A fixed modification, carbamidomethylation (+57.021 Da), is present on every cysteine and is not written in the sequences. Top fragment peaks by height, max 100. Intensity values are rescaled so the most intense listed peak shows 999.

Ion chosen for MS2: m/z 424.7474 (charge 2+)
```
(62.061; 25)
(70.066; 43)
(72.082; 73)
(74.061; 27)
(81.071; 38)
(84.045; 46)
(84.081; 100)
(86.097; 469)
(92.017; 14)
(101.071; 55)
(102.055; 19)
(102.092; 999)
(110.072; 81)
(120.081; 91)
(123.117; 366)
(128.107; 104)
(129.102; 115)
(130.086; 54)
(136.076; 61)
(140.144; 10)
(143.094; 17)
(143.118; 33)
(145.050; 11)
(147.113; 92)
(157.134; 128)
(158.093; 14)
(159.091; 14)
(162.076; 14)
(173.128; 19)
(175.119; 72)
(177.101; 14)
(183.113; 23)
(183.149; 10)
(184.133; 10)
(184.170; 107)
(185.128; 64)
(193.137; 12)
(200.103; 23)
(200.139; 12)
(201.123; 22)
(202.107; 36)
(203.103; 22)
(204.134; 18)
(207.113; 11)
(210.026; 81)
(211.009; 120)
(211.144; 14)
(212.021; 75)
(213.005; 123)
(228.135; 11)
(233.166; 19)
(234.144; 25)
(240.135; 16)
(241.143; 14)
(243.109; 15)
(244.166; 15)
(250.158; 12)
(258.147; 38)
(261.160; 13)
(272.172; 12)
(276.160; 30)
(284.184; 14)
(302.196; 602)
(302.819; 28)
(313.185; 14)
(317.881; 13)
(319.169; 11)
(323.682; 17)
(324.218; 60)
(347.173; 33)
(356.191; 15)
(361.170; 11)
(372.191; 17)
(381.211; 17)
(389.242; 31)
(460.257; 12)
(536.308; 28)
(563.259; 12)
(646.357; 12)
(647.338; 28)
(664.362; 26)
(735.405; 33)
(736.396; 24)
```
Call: LAQFIEK
Confidence in the match: very high, 99%
Modified residues: none; Molecular formula: C40H65N9O11; Precursor error: -0.1 ppm; Cleavages seen: 6 of 6; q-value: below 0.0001; Protein: Pterin-4-alpha-carbinolamine dehydratase 2 (Pcbd2, Q9CZL5); Residues: 125-131; Species: Mus musculus
Fragment ions: immonium E-H2O at 84.045 | immonium K-NH3 at 84.081 | immonium L/I at 86.097 | immonium Q at 101.071 | immonium E at 102.055 | immonium F at 120.081 | y1-H2O at 129.102 | y1-NH3 at 130.086 | y1 at 147.113 | a2 at 157.134 | b2 at 185.128 | y2-H2O at 258.147 | y2 at 276.160 | b3 at 313.185 | y5-H2O^2+ at 323.682 | int(AQF) at 347.173 | y3 at 389.242 | b4 at 460.257 | y4 at 536.308 | y5-H2O at 646.357 | y5-NH3 at 647.338 | y5 at 664.362 | y6 at 735.405

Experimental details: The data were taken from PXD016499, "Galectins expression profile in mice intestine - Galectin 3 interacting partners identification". Source species: Mus musculus. The study asks whether glycolipid- and galectin-driven (GL-Lect) endocytosis operates in mouse intestinal enterocytes. Galectins in jejunum enterocyte lysates were enriched with lactose beads and identified by MS. His-tagged galectin-3 bound to jejunum (versus PBS alone) was pulled down with Ni-NTA to identify its binding partners. Conditions of this sample: strain: C57BL/6; material: jejunum enterocytes. Proteolytic enzyme: trypsin. Fragment ions were generated by HCD.